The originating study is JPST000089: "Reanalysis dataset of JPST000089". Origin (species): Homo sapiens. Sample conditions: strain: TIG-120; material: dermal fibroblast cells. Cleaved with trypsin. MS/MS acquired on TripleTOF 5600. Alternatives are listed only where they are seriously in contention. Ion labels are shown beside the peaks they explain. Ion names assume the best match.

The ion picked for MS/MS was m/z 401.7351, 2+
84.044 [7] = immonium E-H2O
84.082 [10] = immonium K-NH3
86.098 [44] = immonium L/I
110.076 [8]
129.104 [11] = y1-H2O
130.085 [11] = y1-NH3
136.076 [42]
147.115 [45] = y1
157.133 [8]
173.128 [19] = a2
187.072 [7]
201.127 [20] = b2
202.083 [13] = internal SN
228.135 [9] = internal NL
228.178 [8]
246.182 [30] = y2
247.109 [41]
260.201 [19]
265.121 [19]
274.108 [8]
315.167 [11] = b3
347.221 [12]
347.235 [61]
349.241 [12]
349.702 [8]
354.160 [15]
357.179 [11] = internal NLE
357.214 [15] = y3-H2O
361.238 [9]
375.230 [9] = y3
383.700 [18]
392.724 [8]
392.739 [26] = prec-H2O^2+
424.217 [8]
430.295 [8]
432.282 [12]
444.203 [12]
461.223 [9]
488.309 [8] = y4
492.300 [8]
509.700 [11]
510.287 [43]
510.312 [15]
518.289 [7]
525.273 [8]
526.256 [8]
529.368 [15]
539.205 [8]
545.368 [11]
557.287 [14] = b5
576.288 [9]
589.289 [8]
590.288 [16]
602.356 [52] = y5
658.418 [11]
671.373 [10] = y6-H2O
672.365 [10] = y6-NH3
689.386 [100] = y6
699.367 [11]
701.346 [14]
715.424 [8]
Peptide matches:
#1 LSNLEVK | 98%
Chemical formula: C35H63N9O12
Intensity explained: 46%
Bond coverage: 6 of 6
Neutral mass: 801.456 Da